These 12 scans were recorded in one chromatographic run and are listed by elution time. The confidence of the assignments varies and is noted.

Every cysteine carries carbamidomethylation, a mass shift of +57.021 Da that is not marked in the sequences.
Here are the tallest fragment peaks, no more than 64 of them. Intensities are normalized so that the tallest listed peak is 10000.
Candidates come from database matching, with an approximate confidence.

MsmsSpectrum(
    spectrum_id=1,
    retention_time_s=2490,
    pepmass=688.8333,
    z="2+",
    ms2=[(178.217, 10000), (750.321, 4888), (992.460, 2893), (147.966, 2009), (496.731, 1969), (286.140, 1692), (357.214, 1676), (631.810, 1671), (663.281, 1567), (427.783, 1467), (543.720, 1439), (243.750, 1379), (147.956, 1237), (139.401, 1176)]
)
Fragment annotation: 286.14 is b(3) | 496.73 is y(7)++ | 750.32 is y(6) | 992.46 is y(7)
Proposed peptides:
1) GLDVK[+114.0429]SEACQR, 0.90
Theoretical neutral mass: 1375.6514 Da
Cleavages seen: 3 of 10
Order not shown by the fragments: G1-D3, S6-R11

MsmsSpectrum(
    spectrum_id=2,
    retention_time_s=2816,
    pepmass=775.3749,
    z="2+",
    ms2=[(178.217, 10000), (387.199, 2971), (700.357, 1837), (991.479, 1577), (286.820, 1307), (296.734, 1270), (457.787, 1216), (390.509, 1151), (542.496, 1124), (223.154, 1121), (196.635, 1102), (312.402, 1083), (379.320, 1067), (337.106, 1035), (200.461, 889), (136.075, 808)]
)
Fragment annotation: 136.08 is imm Y | 387.20 is y(3) | 700.36 is y(6) | 991.48 is y(8)
Proposed peptides:
1) VGCK[+114.0429]YQAEIPDR, 0.90
Theoretical neutral mass: 1548.7355 Da
Cleavages seen: 3 of 11
Protein: Metastasis-associated protein MTA2 (MTA2, O94776)
Order not shown by the fragments: V1-K4, Y5-Q6, A7-I9, P10-R12

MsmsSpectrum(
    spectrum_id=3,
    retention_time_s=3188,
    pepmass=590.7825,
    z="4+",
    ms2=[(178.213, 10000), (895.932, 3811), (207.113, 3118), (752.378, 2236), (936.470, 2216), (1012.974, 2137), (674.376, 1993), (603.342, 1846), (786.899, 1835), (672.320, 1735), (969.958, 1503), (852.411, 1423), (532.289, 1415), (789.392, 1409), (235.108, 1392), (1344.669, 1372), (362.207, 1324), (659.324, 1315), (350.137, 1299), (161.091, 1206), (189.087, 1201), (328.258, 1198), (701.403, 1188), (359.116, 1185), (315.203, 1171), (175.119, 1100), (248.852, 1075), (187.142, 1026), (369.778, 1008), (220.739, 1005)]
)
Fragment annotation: 161.09 is a(2) | 189.09 is b(2) | 315.20 is y(3) | 659.32 is y(6) | 672.32 is y(11)++ | 786.90 is y(13)++ | 852.41 is y(14)++ | 895.93 is y(15)++ | 1012.97 is y(17)++
Proposed peptides:
1) STFSFSMTKPSEK[+114.0429]ESEQPAK, 0.85
Theoretical neutral mass: 2359.1002 Da
Cleavages seen: 8 of 19
Protein: Nuclear pore complex protein Nup153 (NUP153, P49790)
Order not shown by the fragments: S1-T2, S4-F5, T8-K9, P10-E14, S15-Q17, P18-K20

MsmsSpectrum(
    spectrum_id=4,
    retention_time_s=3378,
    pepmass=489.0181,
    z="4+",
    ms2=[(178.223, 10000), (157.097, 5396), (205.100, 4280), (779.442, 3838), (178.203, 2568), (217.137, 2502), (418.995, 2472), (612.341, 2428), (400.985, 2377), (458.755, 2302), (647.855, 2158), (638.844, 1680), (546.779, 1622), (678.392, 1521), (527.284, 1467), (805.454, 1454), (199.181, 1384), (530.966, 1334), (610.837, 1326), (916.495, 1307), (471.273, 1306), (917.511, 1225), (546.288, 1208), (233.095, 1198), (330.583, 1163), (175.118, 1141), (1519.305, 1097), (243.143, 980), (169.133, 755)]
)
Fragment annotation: 175.12 is y(1) | 205.10 is a(2) | 233.10 is b(2) | 458.76 is y(8)++ | 527.28 is y(9)++ | 612.34 is y(11)++ | 638.84 is y(12)-H2O++ | 647.86 is y(12)++ | 678.39 is y(6) | 779.44 is y(7) | 916.50 is y(8) | 917.51 is y(16)-H2O++
Proposed peptides:
1) TMLAK[+114.0429]AVAHHTTAAFIR, 0.99
Theoretical neutral mass: 1952.0414 Da
Cleavages seen: 8 of 16
Protein: 26S proteasome regulatory subunit 6B (PSMC4, P43686)
Order not shown by the fragments: T1-M2, L3-K5, V7-A8, T12-I16

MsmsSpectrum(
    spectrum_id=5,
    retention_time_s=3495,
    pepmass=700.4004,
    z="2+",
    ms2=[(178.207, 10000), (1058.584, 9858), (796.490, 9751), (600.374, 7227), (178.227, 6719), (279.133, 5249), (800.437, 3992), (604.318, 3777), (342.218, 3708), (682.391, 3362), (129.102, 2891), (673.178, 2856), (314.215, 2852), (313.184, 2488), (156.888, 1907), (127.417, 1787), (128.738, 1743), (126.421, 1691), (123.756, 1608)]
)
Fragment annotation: 129.10 is y(1)-H2O | 314.22 is a(2) | 342.22 is b(2) | 600.37 is y(6) | 604.32 is b(4) | 796.49 is y(8) | 800.44 is b(6) | 1058.58 is y(10)
Proposed peptides:
1) K[+114.0429]VFDPVPVGVTK, 0.90
Theoretical neutral mass: 1398.7871 Da
Cleavages seen: 3 of 11
Protein: ATP-dependent RNA helicase A (DHX9, Q08211)
Order not shown by the fragments: K1-V2, F3-D4, P5-V6, P7-K12

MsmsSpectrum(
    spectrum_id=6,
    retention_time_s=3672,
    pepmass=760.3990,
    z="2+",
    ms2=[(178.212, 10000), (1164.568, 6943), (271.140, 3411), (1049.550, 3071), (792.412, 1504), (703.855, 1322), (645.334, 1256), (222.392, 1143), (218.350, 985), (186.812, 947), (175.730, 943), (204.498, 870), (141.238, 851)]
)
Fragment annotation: 645.33 is y(5) | 703.86 is y(11)++ | 792.41 is y(6) | 1049.55 is y(9) | 1164.57 is y(10)
Proposed peptides:
1) LK[+114.0429]DGSLFWQSPK, 0.90
Theoretical neutral mass: 1518.7831 Da
Cleavages seen: 5 of 11
Protein: Ubiquitin-like modifier-activating enzyme 6 (UBA6, A0AVT1)
Order not shown by the fragments: G4-L6, W8-K12

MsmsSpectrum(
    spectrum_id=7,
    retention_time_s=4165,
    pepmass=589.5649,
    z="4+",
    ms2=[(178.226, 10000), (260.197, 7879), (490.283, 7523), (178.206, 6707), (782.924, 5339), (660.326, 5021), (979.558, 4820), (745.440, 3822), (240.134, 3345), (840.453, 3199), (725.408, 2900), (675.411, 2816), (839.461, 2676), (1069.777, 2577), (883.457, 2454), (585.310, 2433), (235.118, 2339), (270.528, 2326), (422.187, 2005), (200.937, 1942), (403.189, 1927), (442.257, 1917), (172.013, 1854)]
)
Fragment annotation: 235.12 is internal PH | 240.13 is b(2)-H2O | 260.20 is y(2) | 490.28 is y(9)++ | 585.31 is precursor-NH3++++ | 725.41 is y(12)++ | 745.44 is y(7) | 782.92 is y(13)++ | 839.46 is y(14)++ | 979.56 is y(9)
Proposed peptides:
1) EKLCFLDK[+114.0429]VEPHATIAEIK, 0.90
Theoretical neutral mass: 2354.2304 Da
Cleavages seen: 6 of 18
Protein: Very-long-chain enoyl-CoA reductase (TECR, Q9NZ01)
Order not shown by the fragments: E1-F5, K8-E10, P11-H12, A13-E17, I18-K19

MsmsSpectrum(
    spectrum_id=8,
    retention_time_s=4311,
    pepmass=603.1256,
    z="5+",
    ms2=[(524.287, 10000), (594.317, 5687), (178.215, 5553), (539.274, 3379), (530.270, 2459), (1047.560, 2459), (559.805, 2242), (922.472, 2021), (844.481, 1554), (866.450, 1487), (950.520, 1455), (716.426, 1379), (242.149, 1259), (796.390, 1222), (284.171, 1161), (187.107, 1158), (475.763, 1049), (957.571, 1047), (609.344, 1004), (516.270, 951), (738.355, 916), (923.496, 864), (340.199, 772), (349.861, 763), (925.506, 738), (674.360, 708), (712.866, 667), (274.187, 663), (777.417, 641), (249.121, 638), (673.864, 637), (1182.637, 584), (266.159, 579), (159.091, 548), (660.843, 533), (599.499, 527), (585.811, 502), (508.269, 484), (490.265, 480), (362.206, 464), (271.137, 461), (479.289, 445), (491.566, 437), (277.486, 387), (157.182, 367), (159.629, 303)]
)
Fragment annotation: 159.09 is imm W | 242.15 is b(3) | 274.19 is y(2) | 349.86 is y(8)+++ | 475.76 is y(7)++ | 524.29 is y(8)++ | 559.81 is y(9)++ | 609.34 is y(10)++ | 673.86 is y(11)++ | 674.36 is y(11)++ isotope | 738.36 is b(8)-H2O | 866.45 is b(9)-H2O | 950.52 is y(7) | 1047.56 is y(8)
Proposed peptides:
1) AAVAWEAGKPLSIEEIEVAPPK[+114.0429]AHEVR, 0.90
Theoretical neutral mass: 3010.5876 Da
Cleavages seen: 7 of 26
Protein: Alcohol dehydrogenase class-3 (ADH5, P11766)
Order not shown by the fragments: A1-V3, A4-I16, P21-E25, V26-R27
Likely also present: FTIQLQLSQK, 2+, precursor 603.35. Ions: 249.12 is b(2) | 362.21 is b(3) | 490.27 is b(4) | 716.43 is y(6) | 957.57 is y(8)

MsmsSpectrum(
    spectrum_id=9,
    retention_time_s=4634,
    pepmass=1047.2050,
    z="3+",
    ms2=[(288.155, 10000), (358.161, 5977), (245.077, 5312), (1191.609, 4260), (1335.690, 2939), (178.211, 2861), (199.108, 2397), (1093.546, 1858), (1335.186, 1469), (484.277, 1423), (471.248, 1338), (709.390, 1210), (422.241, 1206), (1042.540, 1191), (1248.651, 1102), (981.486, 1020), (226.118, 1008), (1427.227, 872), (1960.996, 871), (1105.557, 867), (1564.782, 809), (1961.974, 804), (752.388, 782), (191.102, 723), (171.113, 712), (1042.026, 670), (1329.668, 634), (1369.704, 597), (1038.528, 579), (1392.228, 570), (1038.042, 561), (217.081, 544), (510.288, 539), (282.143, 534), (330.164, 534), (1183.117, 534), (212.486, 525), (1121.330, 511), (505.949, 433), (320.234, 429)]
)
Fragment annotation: 171.11 is internal PT-CO | 191.10 is y(2) | 199.11 is internal PT | 217.08 is a(2) | 226.12 is internal PQ | 245.08 is b(2) | 288.16 is y(3) | 330.16 is a(3) | 358.16 is b(3) | 422.24 is internal PQPV | 471.25 is b(4) | 484.28 is y(5) | 709.39 is y(7) | 752.39 is b(7)-H2O | 1335.19 is y(25)++ | 1335.69 is y(25)++ isotope
Proposed peptides:
1) DEILPTTPISEQKGGK[+114.0429]PEPPAMPQPVPTA, 0.45
2) DEILPTTPISEQK[+114.0429]GGKPEPPAMPQPVPTA, 0.40
The doubt is over which residue is modified.
Protein: Small ribosomal subunit protein uS3 (RPS3, P23396)

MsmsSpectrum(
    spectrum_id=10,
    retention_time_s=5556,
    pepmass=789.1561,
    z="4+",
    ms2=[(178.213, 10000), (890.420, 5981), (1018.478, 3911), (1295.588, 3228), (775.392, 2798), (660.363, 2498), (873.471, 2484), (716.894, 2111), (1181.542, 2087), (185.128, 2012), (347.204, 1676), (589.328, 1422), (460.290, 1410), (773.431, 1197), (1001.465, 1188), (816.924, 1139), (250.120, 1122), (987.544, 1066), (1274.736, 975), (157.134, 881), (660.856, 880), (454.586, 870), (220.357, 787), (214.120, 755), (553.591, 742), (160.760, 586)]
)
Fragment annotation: 157.13 is a(2) | 185.13 is b(2) | 214.12 is internal VN | 347.20 is y(3) | 460.29 is y(4) | 589.33 is y(5) | 660.36 is y(6) | 775.39 is y(7) | 816.92 is b(14)++ | 873.47 is b(15)++ | 890.42 is y(8) | 1018.48 is y(9) | 1181.54 is y(10) | 1295.59 is y(11)
Proposed peptides:
1) LAEPSQMLK[+114.0429]HAVVNLINYQDDAELATR, 0.90
Theoretical neutral mass: 3152.5924 Da
Cleavages seen: 12 of 26
Protein: Catenin beta-1 (CTNNB1, P35222)
Order not shown by the fragments: L1-A2, E3-N14, A25-R27

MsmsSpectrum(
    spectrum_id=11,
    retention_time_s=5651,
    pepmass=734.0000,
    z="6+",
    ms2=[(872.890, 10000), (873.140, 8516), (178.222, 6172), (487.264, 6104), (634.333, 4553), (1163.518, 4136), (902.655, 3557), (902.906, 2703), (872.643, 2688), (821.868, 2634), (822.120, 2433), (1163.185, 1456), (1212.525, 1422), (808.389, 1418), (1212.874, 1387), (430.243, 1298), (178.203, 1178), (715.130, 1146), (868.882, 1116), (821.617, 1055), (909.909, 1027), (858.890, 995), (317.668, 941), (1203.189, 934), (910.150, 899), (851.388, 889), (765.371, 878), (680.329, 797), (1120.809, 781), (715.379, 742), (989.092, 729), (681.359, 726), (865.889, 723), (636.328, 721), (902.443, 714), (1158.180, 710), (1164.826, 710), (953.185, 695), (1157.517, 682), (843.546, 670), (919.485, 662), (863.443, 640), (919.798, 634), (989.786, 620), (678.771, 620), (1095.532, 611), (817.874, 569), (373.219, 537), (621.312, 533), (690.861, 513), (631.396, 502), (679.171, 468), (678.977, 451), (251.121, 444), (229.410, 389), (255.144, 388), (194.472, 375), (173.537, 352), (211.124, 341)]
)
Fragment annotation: 255.14 is y(2)-NH3 | 317.67 is y(6)++ | 373.22 is y(3) | 430.24 is y(4) | 487.26 is y(5) | 634.33 is y(6) | 765.37 is y(7) | 851.39 is y(15)-H2O++ | 1163.19 is b(31)+++ | 1163.52 is b(31)+++ isotope
Proposed peptides:
1) KQYDTYGEEGLKDGHQSSHGDIFSHFFGDFGFMFGGTPR, 0.60

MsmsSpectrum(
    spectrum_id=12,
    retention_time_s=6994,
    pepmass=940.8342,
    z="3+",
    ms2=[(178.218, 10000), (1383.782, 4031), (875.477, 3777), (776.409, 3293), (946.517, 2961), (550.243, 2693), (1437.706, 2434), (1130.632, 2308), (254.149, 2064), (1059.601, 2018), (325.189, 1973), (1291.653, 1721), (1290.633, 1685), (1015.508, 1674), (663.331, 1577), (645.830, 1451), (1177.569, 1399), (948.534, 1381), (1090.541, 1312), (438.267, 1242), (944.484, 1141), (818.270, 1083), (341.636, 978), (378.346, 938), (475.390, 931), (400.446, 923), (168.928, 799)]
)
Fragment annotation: 254.15 is internal PGV | 325.19 is internal PGVA | 550.24 is y(4) | 663.33 is y(5) | 776.41 is y(6) | 875.48 is y(7) | 946.52 is y(8) | 1059.60 is y(9) | 1130.63 is y(10) | 1177.57 is b(11) | 1290.63 is b(12) | 1383.78 is y(13) | 1437.71 is b(13)
Proposed peptides:
1) VFTPGQGNNVYIFPGVALAVILCNTR, 0.90
Theoretical neutral mass: 2819.4793 Da
Cleavages seen: 10 of 25
Protein: NAD-dependent malic enzyme, mitochondrial (ME2, P23368)
Order not shown by the fragments: V1-Y11, P14-V16, C23-R26

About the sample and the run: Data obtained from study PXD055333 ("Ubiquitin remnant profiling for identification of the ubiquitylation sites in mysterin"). In terms of species, the sample is from Homo sapiens. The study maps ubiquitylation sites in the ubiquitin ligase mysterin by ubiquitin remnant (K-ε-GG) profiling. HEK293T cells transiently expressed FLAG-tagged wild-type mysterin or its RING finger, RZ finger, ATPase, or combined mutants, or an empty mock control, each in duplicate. The sample: strain: HEK293T; material: cells; genotype: mysterin RING finger and RZ finger mutant (H4014N/H4509A) overexpression; extract: K-ε-GG ubiquitin remnant peptide enrichment. Digestion: trypsin. Acquisition details: instrument Orbitrap Fusion Lumos, fragmentation HCD.